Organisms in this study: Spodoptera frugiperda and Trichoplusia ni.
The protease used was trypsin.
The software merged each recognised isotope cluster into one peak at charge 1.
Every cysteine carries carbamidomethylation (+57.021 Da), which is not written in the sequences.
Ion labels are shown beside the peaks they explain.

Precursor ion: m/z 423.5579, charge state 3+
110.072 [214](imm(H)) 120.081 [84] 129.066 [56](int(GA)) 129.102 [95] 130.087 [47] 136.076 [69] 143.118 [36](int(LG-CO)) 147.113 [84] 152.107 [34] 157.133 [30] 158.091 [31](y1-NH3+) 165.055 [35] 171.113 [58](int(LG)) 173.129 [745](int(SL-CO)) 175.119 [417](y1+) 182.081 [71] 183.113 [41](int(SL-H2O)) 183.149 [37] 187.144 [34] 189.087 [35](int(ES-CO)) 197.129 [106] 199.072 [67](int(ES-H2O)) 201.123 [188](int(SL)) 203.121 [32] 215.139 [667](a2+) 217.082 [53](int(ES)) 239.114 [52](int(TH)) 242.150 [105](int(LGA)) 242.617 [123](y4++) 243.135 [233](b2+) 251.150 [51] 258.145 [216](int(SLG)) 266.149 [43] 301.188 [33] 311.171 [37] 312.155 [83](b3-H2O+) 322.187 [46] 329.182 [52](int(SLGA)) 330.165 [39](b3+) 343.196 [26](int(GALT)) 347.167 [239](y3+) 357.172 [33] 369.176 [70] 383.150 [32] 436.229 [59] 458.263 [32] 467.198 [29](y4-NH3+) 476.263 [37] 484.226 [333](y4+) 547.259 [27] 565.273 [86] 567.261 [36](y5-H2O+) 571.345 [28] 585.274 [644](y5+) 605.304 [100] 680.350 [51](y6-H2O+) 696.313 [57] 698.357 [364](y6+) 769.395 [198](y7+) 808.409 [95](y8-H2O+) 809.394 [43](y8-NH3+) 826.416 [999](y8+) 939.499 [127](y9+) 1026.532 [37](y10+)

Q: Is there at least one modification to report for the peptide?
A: No, nothing to report.

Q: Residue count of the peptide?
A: The peptide has 12 residues.

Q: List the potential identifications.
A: LESLGALTHGDR (99%)